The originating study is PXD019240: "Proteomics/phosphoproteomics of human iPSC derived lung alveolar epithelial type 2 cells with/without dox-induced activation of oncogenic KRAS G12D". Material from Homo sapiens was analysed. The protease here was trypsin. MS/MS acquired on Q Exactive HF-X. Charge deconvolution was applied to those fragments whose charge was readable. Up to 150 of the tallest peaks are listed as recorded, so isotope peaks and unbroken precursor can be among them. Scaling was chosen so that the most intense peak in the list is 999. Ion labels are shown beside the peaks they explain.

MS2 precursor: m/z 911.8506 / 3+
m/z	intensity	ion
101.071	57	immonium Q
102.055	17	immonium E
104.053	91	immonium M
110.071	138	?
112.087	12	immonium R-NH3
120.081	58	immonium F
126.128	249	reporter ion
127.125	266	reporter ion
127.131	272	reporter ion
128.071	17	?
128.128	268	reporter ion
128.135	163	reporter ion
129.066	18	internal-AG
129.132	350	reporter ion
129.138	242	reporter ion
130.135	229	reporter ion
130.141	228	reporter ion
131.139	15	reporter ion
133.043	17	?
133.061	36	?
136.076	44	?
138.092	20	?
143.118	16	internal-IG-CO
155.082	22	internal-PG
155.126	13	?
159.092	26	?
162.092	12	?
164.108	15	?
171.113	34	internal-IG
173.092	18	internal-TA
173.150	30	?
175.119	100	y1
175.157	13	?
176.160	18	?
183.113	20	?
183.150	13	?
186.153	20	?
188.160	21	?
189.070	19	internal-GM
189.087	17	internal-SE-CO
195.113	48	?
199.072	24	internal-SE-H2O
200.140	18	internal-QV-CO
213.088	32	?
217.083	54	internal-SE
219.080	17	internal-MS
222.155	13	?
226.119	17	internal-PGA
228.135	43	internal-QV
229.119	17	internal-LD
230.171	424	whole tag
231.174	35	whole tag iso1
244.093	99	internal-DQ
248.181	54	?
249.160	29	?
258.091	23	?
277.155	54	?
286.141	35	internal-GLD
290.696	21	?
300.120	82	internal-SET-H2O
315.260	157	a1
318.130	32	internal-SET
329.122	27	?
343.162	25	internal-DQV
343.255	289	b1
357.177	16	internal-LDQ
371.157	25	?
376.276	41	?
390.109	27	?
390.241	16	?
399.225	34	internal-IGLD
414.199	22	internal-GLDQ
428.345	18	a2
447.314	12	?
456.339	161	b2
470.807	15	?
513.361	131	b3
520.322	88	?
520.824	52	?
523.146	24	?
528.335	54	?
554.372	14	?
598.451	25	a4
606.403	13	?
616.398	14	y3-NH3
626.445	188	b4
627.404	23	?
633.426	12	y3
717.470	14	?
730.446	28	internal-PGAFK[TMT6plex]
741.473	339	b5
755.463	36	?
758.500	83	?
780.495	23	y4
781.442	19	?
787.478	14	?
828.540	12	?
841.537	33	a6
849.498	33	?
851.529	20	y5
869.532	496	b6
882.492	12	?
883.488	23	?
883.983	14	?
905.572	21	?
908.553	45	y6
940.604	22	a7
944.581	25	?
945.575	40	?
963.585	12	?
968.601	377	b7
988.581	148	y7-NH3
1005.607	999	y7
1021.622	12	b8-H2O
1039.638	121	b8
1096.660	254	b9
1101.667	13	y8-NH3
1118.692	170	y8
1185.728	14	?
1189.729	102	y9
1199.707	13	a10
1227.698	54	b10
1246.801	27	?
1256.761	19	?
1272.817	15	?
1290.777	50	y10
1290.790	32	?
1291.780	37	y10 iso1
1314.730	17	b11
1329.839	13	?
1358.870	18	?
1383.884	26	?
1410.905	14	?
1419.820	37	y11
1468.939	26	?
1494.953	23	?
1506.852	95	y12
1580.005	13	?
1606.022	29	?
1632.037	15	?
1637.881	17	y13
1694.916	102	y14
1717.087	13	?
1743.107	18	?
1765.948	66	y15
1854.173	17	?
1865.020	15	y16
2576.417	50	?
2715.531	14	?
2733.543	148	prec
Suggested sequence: [TMT6plex]-IIGLDQVAGMSETALPGAFK[TMT6plex]TR (99%)
Mods: a TMT 6/10/11-plex tag on the N-terminus and a TMT 6/10/11-plex tag on K20 | Share of listed intensity explained: 82% | Bonds covered: 20 of 21 | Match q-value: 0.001 | Order not fixed by the main ion series: K20-T21